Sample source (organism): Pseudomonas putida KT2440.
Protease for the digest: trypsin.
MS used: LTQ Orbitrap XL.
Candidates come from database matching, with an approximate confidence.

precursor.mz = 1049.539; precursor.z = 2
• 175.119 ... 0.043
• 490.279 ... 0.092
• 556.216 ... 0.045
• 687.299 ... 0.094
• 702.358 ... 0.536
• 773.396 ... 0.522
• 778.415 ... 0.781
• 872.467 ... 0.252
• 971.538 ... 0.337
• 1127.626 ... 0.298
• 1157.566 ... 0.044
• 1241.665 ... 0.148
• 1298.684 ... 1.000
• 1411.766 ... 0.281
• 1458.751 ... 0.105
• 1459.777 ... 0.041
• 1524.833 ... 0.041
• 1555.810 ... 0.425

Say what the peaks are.
  175.119 y1
  490.279 y4
  702.358 y6
  773.396 y7
  872.467 y8
  971.538 y9
  1127.626 y11
  1241.665 y12
  1298.684 y13
  1411.766 y14
  1524.833 y15
  687.299 b6
  556.216 b5-H2O

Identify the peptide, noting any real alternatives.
{"EGVQC[Carbamidomethyl]LIGNGVVVAPDALMR": "99%"}

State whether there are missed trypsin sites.
Missed cleavages: none.

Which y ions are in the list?
y1, y4, y6, y7, y8, y9, y11, y12, y13, y14 and y15.

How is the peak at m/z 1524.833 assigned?
At m/z 1524.833 the ion is y15, which denotes the last 15 residues (LIGNGVVVAPDALMR), charge 1+.

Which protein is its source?
Adenylosuccinate synthetase (purA, Q88DD8), residues 63 to 82.